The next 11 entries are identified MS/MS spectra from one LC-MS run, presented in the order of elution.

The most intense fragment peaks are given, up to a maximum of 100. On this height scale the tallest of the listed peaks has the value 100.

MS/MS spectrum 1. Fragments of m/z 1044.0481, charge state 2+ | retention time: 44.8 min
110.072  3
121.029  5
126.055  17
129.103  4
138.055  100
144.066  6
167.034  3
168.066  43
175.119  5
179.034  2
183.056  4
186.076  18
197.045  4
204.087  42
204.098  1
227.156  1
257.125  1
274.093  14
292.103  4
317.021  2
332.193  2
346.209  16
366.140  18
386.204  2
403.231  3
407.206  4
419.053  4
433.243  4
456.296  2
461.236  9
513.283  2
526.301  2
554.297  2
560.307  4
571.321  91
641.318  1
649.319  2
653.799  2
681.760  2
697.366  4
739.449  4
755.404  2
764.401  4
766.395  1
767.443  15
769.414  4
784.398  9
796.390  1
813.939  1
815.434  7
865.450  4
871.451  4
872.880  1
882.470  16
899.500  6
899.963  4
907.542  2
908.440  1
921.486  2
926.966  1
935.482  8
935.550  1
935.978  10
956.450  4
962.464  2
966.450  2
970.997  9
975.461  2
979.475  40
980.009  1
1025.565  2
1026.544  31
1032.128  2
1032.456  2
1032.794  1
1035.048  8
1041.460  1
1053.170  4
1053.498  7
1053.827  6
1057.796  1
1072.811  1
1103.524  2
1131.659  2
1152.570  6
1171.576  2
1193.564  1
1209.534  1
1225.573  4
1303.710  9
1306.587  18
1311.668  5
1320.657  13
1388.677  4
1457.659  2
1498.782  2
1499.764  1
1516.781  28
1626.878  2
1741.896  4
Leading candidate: RSVIDPVPAPVGDSHVDGAAK
Estimated probability: 99%
What each peak is: y4 (346.209), y5 (461.236), y6 (560.307), y7 (697.366), y8 (784.398), y10 (956.450), y12 (1152.570), y14 (1320.657), y16 (1516.781), b4 (456.296), b5 (571.321), b7 (767.443), b11 (1131.659), b13 (1303.710), b15^2+ (764.401), b16 (1626.878), b16^2+ (813.939), b17 (1741.896), b17^2+ (871.451), b18^2+ (899.963), b19^2+ (935.482), b20^2+ (970.997), y1-H2O (129.103), y8-H2O (766.395), y16-H2O (1498.782), y16-NH3 (1499.764), b5-NH3 (554.297), b15-H2O^2+ (755.404), b19-NH3^2+ (926.966), a7 (739.449), precursor-H2O^2+ (1035.048), imm. H (110.072), b19^2+ isotope (935.978)

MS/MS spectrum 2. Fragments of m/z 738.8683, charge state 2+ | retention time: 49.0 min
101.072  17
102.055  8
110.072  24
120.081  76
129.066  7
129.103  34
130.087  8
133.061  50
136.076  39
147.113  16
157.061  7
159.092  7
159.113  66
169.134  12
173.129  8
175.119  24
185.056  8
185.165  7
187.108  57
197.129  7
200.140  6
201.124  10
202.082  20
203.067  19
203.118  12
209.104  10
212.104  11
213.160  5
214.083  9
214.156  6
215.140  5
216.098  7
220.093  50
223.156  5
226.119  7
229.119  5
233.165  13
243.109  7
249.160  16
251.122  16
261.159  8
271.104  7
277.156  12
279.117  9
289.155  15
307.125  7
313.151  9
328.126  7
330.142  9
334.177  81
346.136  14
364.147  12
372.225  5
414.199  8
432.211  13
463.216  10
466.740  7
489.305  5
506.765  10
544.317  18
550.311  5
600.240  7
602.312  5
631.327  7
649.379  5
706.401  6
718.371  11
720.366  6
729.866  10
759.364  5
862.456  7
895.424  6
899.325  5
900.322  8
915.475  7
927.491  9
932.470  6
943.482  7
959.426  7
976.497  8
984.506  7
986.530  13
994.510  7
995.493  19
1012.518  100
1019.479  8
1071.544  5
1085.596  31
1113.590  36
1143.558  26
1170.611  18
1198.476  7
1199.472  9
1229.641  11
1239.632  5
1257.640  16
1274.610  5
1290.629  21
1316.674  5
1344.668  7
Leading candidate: SVFMPRPQAVGSSN
Estimated probability: 99%
What each peak is: y1 (133.061), y2 (220.093), y3 (307.125), y4 (364.147), y5 (463.216), y8 (759.364), y10 (1012.518), y10^2+ (506.765), y11 (1143.558), y12 (1290.629), b2 (187.108), b3 (334.177), b6 (718.371), b8 (943.482), b10 (1113.590), b11 (1170.611), b12 (1257.640), b13 (1344.668), y2-H2O (202.082), y2-NH3 (203.067), y4-H2O (346.136), y10-H2O (994.510), y10-NH3 (995.493), b12-H2O (1239.632), a2 (159.113), a10 (1085.596), a12 (1229.641), a13 (1316.674), precursor-H2O^2+ (729.866), internal PQ (226.119), internal FM-CO (251.122), internal FM (279.117), internal PRPQA (550.311), internal PRPQAV (649.379), imm. Q (101.072), imm. F (120.081)

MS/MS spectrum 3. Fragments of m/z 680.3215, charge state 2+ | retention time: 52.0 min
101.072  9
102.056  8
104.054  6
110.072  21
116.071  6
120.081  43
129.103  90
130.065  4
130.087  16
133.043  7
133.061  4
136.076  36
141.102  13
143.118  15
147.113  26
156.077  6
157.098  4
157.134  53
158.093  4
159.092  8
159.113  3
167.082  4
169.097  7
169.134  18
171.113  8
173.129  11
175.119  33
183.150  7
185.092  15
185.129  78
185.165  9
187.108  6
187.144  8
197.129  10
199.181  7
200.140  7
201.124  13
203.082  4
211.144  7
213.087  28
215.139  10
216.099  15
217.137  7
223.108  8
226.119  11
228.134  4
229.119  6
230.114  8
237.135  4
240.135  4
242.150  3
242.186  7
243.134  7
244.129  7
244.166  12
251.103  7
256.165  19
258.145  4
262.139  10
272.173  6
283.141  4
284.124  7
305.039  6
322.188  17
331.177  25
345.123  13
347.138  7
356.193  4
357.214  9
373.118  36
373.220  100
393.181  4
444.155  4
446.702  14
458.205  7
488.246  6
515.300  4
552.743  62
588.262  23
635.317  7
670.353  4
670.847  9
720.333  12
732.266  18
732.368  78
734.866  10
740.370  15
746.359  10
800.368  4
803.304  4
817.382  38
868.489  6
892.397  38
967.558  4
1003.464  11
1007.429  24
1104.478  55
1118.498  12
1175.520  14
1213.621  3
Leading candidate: ALAPDC[Carbamidomethyl]PFDPTR
Estimated probability: 99%
What each peak is: y1 (175.119), y3 (373.220), y4 (488.246), y5 (635.317), y6 (732.368), y7 (892.397), y7^2+ (446.702), y8 (1007.429), y9 (1104.478), y9^2+ (552.743), y10 (1175.520), y10^2+ (588.262), b2 (185.129), b3 (256.165), y1-NH3 (158.093), y3-NH3 (356.193), a2 (157.134), internal AP-CO (141.102), internal AP (169.097), internal PD-CO (185.092), internal PD (213.087), internal APD (284.124), internal PDC[Carbamidomethyl] (373.118), internal APDC[Carbamidomethyl] (444.155), internal PDC[Carbamidomethyl]PFD (732.266), imm. F (120.081), imm. C(cam) (133.043)

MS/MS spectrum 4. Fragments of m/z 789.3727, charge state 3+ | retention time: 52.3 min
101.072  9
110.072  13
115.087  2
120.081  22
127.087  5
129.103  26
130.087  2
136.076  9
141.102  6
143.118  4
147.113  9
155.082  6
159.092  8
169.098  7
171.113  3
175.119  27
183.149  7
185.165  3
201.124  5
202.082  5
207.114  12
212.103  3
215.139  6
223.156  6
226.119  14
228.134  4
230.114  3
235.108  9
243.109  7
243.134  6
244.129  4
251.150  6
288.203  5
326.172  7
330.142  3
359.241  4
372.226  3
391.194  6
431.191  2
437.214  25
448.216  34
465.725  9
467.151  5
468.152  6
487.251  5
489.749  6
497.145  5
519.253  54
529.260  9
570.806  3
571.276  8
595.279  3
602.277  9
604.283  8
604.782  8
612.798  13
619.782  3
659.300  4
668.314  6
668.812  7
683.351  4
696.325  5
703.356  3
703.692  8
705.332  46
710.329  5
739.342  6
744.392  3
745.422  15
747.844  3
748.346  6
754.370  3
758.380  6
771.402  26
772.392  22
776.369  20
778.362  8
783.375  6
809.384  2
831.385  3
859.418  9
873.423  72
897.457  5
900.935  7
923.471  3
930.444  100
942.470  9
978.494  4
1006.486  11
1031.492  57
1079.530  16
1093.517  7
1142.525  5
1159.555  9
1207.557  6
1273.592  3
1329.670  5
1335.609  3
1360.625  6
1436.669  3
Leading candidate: N[Deamidated]KKDDGISFSNQTGPAWAGSER
Estimated probability: 99%
What each peak is: y1 (175.119), y3 (391.194), y4 (448.216), y5 (519.253), y6 (705.332), y7 (776.369), y8 (873.423), y8^2+ (437.214), y9 (930.444), y9^2+ (465.725), y10 (1031.492), y11 (1159.555), y12 (1273.592), y13 (1360.625), b2 (244.129), b3 (372.226), b4 (487.251), b5 (602.277), b6 (659.300), b7 (772.392), b8 (859.418), b9 (1006.486), b10 (1093.517), b11 (1207.557), b11^2+ (604.283), b12 (1335.609), b12^2+ (668.314), b13 (1436.669), b16^2+ (831.385), y4-NH3 (431.191), y11-NH3 (1142.525), y11-H2O^2+ (571.276), b2-H2O (226.119), b7-H2O (754.370), b11-H2O^2+ (595.279), b13-NH3^2+ (710.329), a7 (744.392), a9 (978.494), precursor-H2O^3+ (783.375), internal GP-CO (127.087), internal PA-CO (141.102), internal GI-CO (143.118), internal GP (155.082), internal PA (169.098), internal GI (171.113), internal IS (201.124), internal SN (202.082), internal SF-CO (207.114), internal QT-H2O (212.103), internal QT (230.114), internal SF (235.108), internal NQ (243.109), internal SNQ (330.142), imm. Q (101.072), imm. F (120.081), imm. W (159.092), b11^2+ isotope (604.782), b12^2+ isotope (668.812)

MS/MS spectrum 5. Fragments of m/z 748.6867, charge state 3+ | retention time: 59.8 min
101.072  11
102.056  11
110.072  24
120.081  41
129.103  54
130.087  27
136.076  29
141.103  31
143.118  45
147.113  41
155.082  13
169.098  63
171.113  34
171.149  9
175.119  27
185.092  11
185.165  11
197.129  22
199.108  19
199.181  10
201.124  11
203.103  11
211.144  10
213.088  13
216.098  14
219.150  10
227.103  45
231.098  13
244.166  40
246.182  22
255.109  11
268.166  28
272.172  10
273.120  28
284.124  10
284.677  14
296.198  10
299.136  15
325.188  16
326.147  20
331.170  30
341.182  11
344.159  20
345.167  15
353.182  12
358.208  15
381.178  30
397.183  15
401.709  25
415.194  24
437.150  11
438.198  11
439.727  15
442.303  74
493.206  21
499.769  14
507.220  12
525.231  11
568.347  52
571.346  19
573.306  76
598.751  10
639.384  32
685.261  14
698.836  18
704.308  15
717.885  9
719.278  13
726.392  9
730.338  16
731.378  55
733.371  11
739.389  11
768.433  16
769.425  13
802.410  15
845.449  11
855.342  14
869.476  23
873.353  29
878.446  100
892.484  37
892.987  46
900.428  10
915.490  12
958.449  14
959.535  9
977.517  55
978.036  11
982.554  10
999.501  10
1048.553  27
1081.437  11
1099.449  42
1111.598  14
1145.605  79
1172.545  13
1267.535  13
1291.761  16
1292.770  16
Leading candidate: ASGGAAC[Carbamidomethyl]SGPGPEPAVFC[Carbamidomethyl]EPVVK
Estimated probability: 99%
What each peak is: y1 (147.113), y2 (246.182), y4 (442.303), y5 (571.346), y6 (731.378), y7 (878.446), y7^2+ (439.727), y8 (977.517), y9 (1048.553), y10 (1145.605), y10^2+ (573.306), b3 (216.098), b4 (273.120), b5 (344.159), b6 (415.194), b9 (719.278), b11 (873.353), b13 (1099.449), b15 (1267.535), y1-H2O (129.103), y1-NH3 (130.087), b4-H2O (255.109), b5-H2O (326.147), b6-H2O (397.183), b11-H2O (855.342), b13-H2O (1081.437), internal PAV (268.166), internal GPE (284.124), internal PVV (296.198), internal SGPG (299.136), internal PGPE (381.178), internal FC[Carbamidomethyl]E (437.150), internal PAVFC[Carbamidomethyl]E (704.308), imm. E (102.056), imm. F (120.081)

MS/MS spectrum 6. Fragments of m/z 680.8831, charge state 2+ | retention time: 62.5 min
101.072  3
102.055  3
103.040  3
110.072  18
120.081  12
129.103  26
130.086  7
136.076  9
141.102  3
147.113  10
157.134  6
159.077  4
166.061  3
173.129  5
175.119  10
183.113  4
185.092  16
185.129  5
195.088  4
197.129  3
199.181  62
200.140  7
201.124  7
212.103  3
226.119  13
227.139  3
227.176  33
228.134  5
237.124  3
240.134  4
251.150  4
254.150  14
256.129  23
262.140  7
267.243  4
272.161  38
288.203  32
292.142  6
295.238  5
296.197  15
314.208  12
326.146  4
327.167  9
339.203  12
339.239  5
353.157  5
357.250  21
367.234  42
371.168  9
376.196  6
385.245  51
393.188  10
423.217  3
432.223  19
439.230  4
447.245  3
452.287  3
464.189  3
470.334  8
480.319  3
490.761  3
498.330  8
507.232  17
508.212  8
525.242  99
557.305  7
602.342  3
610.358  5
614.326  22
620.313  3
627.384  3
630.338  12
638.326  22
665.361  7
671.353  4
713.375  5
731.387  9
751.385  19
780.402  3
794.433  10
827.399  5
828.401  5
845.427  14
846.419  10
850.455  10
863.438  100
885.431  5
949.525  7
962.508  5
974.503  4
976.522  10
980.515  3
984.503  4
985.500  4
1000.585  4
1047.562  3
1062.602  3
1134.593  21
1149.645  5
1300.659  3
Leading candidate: IISALPQLPGHTN
Estimated probability: 99%
What each peak is: y3 (371.168), y5 (525.242), y6 (638.326), y8 (863.438), y8^2+ (432.223), y9 (976.522), y10 (1047.562), y11 (1134.593), b2 (227.176), b3 (314.208), b4 (385.245), b5 (498.330), y3-H2O (353.157), y5-H2O (507.232), y5-NH3 (508.212), y6-H2O (620.313), y8-H2O (845.427), y8-NH3 (846.419), y8-H2O^2+ (423.217), b3-H2O (296.197), b4-H2O (367.234), b5-H2O (480.319), a2 (199.181), a4 (357.250), a5 (470.334), internal AL-CO (157.134), internal SA (159.077), internal IS-CO (173.129), internal IS-H2O (183.113), internal AL (185.129), internal GH (195.088), internal IS (201.124), internal PQ (226.119), internal ISA-H2O (254.150), internal ISA (272.161), internal PGH (292.142), internal LPQ (339.203), internal PGHT (393.188), internal LPQL (452.287), internal PQLPGH (630.338), imm. Q (101.072), imm. H (110.072)

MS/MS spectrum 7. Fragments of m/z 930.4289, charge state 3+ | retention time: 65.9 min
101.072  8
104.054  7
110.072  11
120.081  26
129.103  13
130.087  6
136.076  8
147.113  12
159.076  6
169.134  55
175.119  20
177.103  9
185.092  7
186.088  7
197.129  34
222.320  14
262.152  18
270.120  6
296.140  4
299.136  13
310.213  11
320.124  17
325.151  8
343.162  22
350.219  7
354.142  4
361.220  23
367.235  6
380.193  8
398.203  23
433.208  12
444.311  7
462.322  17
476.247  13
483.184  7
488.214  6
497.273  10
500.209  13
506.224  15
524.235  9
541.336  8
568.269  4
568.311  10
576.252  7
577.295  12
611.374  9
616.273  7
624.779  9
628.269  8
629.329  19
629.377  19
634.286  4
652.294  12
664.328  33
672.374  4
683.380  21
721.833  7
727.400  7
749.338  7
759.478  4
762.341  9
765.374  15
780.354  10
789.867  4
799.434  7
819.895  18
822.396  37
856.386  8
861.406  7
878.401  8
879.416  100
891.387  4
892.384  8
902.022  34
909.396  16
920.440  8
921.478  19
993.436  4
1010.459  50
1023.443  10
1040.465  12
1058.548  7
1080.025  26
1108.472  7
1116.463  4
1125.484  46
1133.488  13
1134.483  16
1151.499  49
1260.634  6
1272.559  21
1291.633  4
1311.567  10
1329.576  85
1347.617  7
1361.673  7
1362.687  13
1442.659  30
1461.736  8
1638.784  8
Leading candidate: SATTYQQEGGQPVIGFDMGGTSTDVSR
Estimated probability: 99%
What each peak is: y1 (175.119), y2 (262.152), y3 (361.220), y4 (476.247), y5 (577.295), y6 (664.328), y7 (765.374), y8 (822.396), y9 (879.416), y10 (1010.459), y11 (1125.484), y12 (1272.559), y13 (1329.576), y14 (1442.659), y14^2+ (721.833), y16 (1638.784), y16^2+ (819.895), b2 (159.076), b5 (524.235), b6 (652.294), b7 (780.354), b8 (909.396), b10 (1023.443), b11 (1151.499), b13 (1347.617), y9-H2O (861.406), y10-NH3 (993.436), y12-NH3^2+ (628.269), y13-H2O (1311.567), b4-H2O (343.162), b5-H2O (506.224), b6-H2O (634.286), b7-H2O (762.341), b8-H2O (891.387), b11-H2O (1133.488), internal PV-CO (169.134), internal GQ (186.088), internal PV (197.129), internal PVI (310.213), internal GFD (320.124), internal PVIG (367.235), internal IGFD (433.208), internal PVIGFD (629.329), imm. Q (101.072), imm. M (104.054), imm. F (120.081), imm. Y (136.076), b11-H2O isotope (1134.483)

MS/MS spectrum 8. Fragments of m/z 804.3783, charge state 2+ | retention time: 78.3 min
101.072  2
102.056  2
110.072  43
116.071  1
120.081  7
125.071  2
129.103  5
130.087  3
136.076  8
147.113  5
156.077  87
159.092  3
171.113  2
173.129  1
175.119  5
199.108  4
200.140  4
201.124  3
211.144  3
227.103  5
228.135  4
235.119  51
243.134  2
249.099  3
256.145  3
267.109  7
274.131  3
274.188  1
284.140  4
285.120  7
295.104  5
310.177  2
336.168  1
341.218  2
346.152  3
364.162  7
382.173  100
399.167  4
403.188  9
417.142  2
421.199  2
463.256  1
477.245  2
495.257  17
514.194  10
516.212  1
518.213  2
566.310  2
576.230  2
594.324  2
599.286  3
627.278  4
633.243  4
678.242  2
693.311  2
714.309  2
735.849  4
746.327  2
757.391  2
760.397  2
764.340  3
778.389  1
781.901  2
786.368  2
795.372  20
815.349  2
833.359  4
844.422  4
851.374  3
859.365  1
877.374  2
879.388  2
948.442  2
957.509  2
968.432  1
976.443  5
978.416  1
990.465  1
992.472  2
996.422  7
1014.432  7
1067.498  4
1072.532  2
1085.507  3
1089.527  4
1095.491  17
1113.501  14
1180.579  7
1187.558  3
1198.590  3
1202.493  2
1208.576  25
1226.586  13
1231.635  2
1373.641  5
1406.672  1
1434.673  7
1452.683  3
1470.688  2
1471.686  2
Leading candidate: HPWDDISYVLPEH
Estimated probability: 99%
What each peak is: y1 (156.077), y2 (285.120), y3 (382.173), y4 (495.257), y5 (594.324), y6 (757.391), y7 (844.422), y8 (957.509), y9 (1072.532), y10 (1187.558), y11 (1373.641), y12 (1470.688), y12^2+ (735.849), b2 (235.119), b3 (421.199), b6 (764.340), b7 (851.374), b8 (1014.432), b9 (1113.501), b10 (1226.586), b12 (1452.683), y2-H2O (267.109), y3-H2O (364.162), y4-H2O (477.245), b3-H2O (403.188), b4-H2O (518.213), b5-H2O (633.243), b6-H2O (746.327), b7-H2O (833.359), b8-H2O (996.422), b9-H2O (1095.491), b10-H2O (1208.576), b12-H2O (1434.673), a9 (1085.507), a10 (1198.590), precursor-H2O^2+ (795.372), internal IS-CO (173.129), internal PE-CO (199.108), internal IS (201.124), internal LP (211.144), internal PE (227.103), internal PW-CO (256.145), internal PW (284.140), internal PWD (399.167), internal WDD (417.142), internal ISYV (463.256), internal PWDD (514.194), internal PWDDI (627.278), internal PWDDIS (714.309), imm. E (102.056), imm. H (110.072), imm. Y (136.076), imm. W (159.092), y12 isotope (1471.686)

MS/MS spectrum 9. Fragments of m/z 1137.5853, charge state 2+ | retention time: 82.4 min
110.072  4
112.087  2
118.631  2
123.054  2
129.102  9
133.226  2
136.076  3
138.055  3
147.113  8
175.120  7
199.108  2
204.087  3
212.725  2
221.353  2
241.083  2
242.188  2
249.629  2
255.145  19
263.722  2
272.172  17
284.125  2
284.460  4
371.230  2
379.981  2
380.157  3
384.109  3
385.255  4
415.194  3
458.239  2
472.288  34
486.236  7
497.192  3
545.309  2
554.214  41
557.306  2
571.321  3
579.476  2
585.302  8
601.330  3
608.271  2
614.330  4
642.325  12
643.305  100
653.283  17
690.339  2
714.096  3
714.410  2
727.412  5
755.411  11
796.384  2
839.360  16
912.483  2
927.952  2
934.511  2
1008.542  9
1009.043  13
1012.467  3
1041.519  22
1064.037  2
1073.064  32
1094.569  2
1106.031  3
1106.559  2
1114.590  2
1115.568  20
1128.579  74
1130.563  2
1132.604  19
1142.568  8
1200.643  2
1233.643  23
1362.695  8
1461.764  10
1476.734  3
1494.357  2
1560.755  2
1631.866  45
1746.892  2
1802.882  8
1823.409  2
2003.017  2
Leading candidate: Q[Deamidated]ERLDGLVETPTGYIESLPR
Estimated probability: 99%
What each peak is: y1 (175.120), y2 (272.172), y3 (385.255), y4 (472.288), y5 (601.330), y6 (714.410), y10 (1132.604), y11 (1233.643), y12 (1362.695), y13 (1461.764), y15 (1631.866), y16 (1746.892), y18^2+ (1008.542), y19^2+ (1073.064), b3 (415.194), b5 (643.305), b8 (912.483), b9 (1041.519), b10 (1142.568), b14 (1560.755), b16 (1802.882), b18 (2003.017), y2-NH3 (255.145), y10-H2O (1114.590), y10-NH3 (1115.568), b2-H2O (241.083), b7-NH3 (796.384), b13-H2O^2+ (690.339), precursor-H2O^2+ (1128.579), internal TP (199.108), imm. R-NH3 (112.087), imm. Y (136.076), y18^2+ isotope (1009.043)

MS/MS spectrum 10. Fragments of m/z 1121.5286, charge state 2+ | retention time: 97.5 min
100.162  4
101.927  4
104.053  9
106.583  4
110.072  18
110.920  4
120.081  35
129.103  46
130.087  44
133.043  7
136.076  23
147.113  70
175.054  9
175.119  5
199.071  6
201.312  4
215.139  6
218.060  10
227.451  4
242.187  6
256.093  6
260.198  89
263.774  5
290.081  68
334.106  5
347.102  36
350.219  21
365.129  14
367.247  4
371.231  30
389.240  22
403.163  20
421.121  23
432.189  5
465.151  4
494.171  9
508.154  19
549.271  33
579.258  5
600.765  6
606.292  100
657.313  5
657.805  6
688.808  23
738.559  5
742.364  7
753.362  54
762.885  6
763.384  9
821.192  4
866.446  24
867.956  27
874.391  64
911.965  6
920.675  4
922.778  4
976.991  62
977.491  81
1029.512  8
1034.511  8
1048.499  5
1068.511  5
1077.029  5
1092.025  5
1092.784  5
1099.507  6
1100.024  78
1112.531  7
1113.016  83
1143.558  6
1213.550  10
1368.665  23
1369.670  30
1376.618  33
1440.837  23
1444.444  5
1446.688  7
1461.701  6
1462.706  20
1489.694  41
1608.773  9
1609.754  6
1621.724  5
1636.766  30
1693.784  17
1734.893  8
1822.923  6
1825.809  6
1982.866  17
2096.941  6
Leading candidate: [Carbamyl]-MDMSPLRPQNYLFGC[Carbamidomethyl]ELK
Estimated probability: 99%
What each peak is: y1 (147.113), y2 (260.198), y3 (389.240), y4 (549.271), y5 (606.292), y6 (753.362), y7 (866.446), y8 (1029.512), y9 (1143.558), y11 (1368.665), y12^2+ (762.885), y14 (1734.893), y14^2+ (867.956), y16^2+ (976.991), y17^2+ (1034.511), b1 (175.054), b2 (290.081), b3 (421.121), b4 (508.154), b7 (874.391), b9 (1099.507), b10 (1213.550), b11 (1376.618), b11^2+ (688.808), b12 (1489.694), b13 (1636.766), b14 (1693.784), b16 (1982.866), y1-H2O (129.103), y1-NH3 (130.087), y2-H2O (242.187), y3-H2O (371.231), a12 (1461.701), a13 (1608.773), precursor-H2O^2+ (1112.531), precursor-NH3^2+ (1113.016), internal GC[Carbamidomethyl] (218.060), internal DMS (334.106), internal GC[Carbamidomethyl]E (347.102), internal FGC[Carbamidomethyl] (365.129), internal PLR (367.247), internal C[Carbamidomethyl]EL (403.163), internal FGC[Carbamidomethyl]E (494.171), internal PQNYLF (763.384), imm. M (104.053), imm. F (120.081), imm. C(cam) (133.043), imm. Y (136.076), y16^2+ isotope (977.491), y11 isotope (1369.670)

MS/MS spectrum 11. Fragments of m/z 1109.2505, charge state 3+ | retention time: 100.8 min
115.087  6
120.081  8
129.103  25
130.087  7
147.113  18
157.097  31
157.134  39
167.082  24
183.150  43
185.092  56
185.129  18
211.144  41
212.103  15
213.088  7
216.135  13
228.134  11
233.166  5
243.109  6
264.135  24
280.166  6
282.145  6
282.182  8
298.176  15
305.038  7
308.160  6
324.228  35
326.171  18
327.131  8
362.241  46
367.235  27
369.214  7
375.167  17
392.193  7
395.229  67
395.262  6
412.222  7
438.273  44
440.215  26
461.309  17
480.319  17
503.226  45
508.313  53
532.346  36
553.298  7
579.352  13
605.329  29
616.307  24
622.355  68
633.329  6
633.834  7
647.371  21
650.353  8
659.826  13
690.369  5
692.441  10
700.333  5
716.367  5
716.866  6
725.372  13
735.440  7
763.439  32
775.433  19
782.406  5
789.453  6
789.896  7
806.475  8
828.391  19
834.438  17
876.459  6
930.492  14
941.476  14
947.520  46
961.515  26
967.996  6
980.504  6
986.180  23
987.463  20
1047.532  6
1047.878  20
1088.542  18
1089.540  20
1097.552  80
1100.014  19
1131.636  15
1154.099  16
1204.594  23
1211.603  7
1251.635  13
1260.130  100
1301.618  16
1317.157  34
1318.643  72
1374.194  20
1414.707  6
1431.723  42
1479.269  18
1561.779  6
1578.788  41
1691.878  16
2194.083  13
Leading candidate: ALPSPILNPDIPYNQLFINNEWQDAVSKK as its M+1 isotope
Estimated probability: 90%
What each peak is: y1 (147.113), y3 (362.241), y4 (461.309), y5 (532.346), y6 (647.371), y7 (775.433), y8 (961.515), y10 (1204.594), y11 (1318.643), y11^2+ (659.826), y12 (1431.723), y12^2+ (716.367), y13 (1578.788), y13^2+ (789.896), y14 (1691.878), y18 (2194.083), y18^2+ (1097.552), y19^2+ (1154.099), y20^2+ (1211.603), y21^2+ (1260.130), y22^2+ (1317.157), b2 (185.129), b3 (282.182), b4 (369.214), b6 (579.352), b7 (692.441), b8 (806.475), b11 (1131.636), y1-H2O (129.103), y1-NH3 (130.087), y11-NH3 (1301.618), y12-NH3 (1414.707), y13-NH3 (1561.779), y18-H2O^2+ (1088.542), b8-NH3 (789.453), a2 (157.134), internal PS-CO (157.097), internal PS-H2O (167.082), internal LP-CO (183.150), internal PS (185.092), internal LP (211.144), internal NP (212.103), internal PD (213.088), internal SK (216.135), internal LN (228.134), internal NQ (243.109), internal PSP-H2O (264.135), internal LPS-H2O (280.166), internal PSP (282.145), internal LPS (298.176), internal PIL (324.228), internal PDI (326.171), internal NPD (327.131), internal PYN (375.167), internal LPSP (395.229), internal PILN (438.273), internal LNPD (440.215), internal PYNQ (503.226), internal PSPIL (508.313), internal PYNQL (616.307), internal PSPILN (622.355), internal PILNPD (650.353), internal PDIPYN (700.333), imm. F (120.081), y12^2+ isotope (716.866)

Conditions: Sampled organism(s): Homo sapiens. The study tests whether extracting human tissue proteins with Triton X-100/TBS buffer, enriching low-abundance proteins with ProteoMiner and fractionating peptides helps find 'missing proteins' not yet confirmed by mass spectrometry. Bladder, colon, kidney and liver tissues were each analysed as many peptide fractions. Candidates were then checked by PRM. Recorded for this sample: material: bladder tissue; method: LC-MS/MS, Q Exactive HF. These are HCD spectra.